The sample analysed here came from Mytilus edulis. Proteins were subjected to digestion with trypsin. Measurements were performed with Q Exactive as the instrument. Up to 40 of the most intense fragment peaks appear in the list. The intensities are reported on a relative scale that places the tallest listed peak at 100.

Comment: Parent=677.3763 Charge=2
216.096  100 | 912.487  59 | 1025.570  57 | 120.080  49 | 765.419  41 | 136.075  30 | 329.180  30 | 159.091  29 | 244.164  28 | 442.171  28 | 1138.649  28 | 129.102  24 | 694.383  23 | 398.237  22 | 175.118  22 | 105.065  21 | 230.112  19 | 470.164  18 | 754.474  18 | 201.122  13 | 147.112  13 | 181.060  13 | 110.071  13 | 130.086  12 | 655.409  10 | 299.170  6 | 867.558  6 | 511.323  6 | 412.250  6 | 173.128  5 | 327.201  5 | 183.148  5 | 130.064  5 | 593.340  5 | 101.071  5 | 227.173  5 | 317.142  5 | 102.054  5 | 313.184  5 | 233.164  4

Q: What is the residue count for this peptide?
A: 12 residues in total.

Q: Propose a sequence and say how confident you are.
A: SQILFATVFTAR - highly likely

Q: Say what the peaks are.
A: 175.12: y1 | 593.34: y5 | 694.38: y6 | 765.42: y7 | 912.49: y8 | 1025.57: y9 | 1138.65: y10 | 216.10: b2 | 329.18: b3 | 173.13: int TV-28 | 201.12: int TV | 227.17: int IL | 101.07: imm(Q) | 120.08: imm(F)